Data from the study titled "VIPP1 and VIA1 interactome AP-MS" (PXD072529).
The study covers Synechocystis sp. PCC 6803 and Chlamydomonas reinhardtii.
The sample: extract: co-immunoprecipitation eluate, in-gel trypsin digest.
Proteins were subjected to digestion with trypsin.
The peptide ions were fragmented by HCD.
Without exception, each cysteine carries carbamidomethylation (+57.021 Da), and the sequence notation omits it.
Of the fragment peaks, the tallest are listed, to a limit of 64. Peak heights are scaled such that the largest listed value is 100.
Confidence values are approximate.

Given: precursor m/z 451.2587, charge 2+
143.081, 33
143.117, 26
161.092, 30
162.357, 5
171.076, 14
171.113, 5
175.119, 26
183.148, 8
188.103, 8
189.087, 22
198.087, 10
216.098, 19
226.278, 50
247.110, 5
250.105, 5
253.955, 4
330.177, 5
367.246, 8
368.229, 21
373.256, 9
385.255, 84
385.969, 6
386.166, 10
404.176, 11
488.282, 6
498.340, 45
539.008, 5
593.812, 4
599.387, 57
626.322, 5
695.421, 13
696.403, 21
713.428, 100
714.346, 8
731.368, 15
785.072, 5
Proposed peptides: {"STNTLPLR": 0.99}
Mods: none
Matched intensity: 71%
Cleavages seen: 5 of 7
Measured neutral mass: 900.503 Da
Order not fixed by the main ion series: S1-T2, P6-L7
Marked peaks: y1 = 175.12, y3 = 385.26, y4 = 498.34, y5 = 599.39, y6 = 713.43, b2 = 189.09, b4 = 404.18, y3-H2O = 367.25, y3-NH3 = 368.23, y6-H2O = 695.42, y6-NH3 = 696.40, b2-H2O = 171.08, b4-H2O = 386.17, a2 = 161.09, int TN-CO = 188.10, int TN-H2O = 198.09, int TN = 216.10